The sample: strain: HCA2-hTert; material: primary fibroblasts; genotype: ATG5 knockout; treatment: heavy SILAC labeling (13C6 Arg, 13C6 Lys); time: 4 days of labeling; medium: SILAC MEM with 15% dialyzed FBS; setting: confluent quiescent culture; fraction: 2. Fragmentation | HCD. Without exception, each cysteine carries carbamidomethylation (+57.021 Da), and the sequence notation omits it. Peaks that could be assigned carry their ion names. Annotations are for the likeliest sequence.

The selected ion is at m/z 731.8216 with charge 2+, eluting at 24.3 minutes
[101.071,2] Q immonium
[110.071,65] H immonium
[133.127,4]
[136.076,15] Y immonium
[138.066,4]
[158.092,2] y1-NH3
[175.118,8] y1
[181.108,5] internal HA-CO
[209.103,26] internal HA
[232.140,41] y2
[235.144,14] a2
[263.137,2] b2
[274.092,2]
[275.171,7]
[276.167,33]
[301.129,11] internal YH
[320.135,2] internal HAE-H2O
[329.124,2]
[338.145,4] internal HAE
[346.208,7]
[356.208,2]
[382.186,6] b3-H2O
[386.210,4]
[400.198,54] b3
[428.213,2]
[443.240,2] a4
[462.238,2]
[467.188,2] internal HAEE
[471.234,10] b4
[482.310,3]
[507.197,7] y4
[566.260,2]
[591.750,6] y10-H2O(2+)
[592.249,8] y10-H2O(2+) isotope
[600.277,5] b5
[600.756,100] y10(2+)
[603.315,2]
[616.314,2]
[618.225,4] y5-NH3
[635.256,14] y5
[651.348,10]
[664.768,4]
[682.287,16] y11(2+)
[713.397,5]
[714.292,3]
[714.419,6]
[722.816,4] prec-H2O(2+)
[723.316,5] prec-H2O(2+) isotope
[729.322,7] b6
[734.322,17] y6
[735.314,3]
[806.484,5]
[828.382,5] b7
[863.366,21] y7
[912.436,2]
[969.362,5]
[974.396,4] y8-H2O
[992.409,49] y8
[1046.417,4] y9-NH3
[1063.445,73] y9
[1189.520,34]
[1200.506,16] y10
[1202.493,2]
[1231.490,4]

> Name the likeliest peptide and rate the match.
VYHAEEVQCDGR
ID confidence: 0.99
Could also be: none close

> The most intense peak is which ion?
At m/z 600.756 the ion is y10(2+), which denotes the last 10 residues (HAEEVQCDGR), charge 2+.

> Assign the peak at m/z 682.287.
Peak m/z 682.287 -> y11(2+): the last 11 residues (YHAEEVQCDGR), charge 2+.